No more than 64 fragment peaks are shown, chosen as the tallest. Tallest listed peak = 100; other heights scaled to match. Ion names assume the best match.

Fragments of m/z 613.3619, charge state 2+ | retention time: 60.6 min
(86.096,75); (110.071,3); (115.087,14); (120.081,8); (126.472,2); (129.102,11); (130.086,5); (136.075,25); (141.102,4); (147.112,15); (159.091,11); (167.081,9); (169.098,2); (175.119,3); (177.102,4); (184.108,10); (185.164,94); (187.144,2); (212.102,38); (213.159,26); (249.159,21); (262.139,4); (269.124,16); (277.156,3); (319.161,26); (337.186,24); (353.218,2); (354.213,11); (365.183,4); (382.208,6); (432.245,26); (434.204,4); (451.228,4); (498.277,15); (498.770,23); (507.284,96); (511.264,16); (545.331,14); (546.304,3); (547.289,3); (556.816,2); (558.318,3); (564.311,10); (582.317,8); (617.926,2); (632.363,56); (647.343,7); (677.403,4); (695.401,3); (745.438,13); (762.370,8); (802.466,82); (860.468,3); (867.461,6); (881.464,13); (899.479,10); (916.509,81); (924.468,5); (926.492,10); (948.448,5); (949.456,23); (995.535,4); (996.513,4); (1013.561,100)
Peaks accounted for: 86.10 is imm. L/I; 129.10 is y1-H2O; 130.09 is y1-NH3; 147.11 is y1; 184.11 is int. PN-CO; 185.16 is a2; 212.10 is int. PN; 213.16 is b2; 262.14 is y2; 269.12 is int. PNG; 319.16 is y3; 382.21 is int. PNGL; 432.25 is y4; 498.28 is y10-H2O++; 498.77 is y10-NH3++; 507.28 is y10++; 545.33 is y5; 556.82 is y11++; 632.36 is y6; 745.44 is y7; 802.47 is y8; 899.48 is y9-NH3; 916.51 is y9; 1013.56 is y10
Putative peptide: LVPNGLSILGDK - 99%
Elemental formula: C55H96N14O17
Calculated mass: 1224.7078 Da
Precursor mass error: +1.2 ppm
Share of listed intensity explained: 74%
From protein: Glycogen debranching enzyme (SMACR_01428, A0A8S8ZXT7)
Residues: 1178-1189
Observed mass: 1224.709 Da
Order not fixed by the main ion series: none

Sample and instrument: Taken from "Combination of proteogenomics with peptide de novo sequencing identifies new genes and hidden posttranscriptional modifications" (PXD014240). The biological source of the sample is Sordaria macrospora. Experimental condition: strain: R19027 (wild type); genotype: wild type; genome: PRJNA391581; material: mycelium; time: 7 days; medium: BMM liquid medium; method: trypsin digestion, pH 8. The digesting enzyme was trypsin.